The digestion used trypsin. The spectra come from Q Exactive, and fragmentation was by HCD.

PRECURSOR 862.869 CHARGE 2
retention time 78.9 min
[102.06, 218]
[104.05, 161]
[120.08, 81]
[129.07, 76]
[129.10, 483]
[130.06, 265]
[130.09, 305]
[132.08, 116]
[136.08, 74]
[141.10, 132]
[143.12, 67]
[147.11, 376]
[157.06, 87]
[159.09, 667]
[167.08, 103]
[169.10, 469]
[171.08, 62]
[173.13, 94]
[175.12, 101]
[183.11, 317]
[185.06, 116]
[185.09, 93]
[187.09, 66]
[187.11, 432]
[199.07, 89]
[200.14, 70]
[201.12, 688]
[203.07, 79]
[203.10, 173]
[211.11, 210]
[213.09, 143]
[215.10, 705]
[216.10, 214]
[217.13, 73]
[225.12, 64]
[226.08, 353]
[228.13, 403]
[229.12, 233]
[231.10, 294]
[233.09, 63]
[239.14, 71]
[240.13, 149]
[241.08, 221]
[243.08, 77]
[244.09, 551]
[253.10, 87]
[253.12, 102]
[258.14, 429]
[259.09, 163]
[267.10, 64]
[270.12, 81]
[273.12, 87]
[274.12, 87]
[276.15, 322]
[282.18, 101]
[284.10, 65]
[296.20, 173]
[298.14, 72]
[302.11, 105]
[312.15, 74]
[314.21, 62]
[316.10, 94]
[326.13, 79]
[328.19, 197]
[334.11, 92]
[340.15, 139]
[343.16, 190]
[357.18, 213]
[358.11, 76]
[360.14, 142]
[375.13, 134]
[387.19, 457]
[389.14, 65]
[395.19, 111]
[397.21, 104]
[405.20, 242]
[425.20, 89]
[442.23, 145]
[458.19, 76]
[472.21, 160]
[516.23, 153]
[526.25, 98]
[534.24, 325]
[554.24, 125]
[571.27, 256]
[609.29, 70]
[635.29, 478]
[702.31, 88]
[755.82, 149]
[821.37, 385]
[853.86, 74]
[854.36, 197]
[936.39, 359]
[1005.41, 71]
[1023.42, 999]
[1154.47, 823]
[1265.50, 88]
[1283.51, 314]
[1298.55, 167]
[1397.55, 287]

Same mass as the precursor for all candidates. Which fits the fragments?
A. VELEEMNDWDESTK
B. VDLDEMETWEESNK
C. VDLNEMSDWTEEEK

Option C: VDLNEMSDWTEEEK.

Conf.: 0.99
Peaks accounted for: 102.06 imm. E, 104.05 imm. M, 129.10 y1-H2O+, 130.09 y1-NH3+, 147.11 y1+, 159.09 imm. W, 185.06 internal SD-H2O, 187.11 a2+, 200.14 internal LN-CO, 201.12 internal DL-CO, 203.07 internal SD, 203.10 internal TE-CO, 213.09 internal TE-H2O, 215.10 b2+, 216.10 internal NE-CO, 226.08 internal NE-H2O, 228.13 internal LN, 229.12 internal DL, 231.10 internal TE, 241.08 internal EE-H2O, 244.09 internal NE, 258.14 y2-H2O+, 259.09 internal EE, 274.12 internal DW-CO, 276.15 y2+, 302.11 internal DW, 316.10 internal MSD-H2O, 328.19 b3+, 334.11 internal MSD, 343.16 internal DLN, 357.18 internal LNE, 360.14 internal TEE, 375.13 internal NEM, 387.19 y3-H2O+, 389.14 internal SDW, 405.20 y3+, 425.20 b4-NH3+, 442.23 b4+, 472.21 internal DLNE, 516.23 y4-H2O+, 534.24 y4+, 554.24 b5-NH3+, 571.27 b5+, 635.29 y5+, 702.31 b6+, 755.82 y12++, 821.37 y6+, 853.86 parent-H2O++, 854.36 parent-NH3++, 936.39 y7+, 1005.41 y8-H2O+, 1023.42 y8+, 1154.47 y9+, 1265.50 y10-H2O+, 1283.51 y10+, 1397.55 y11+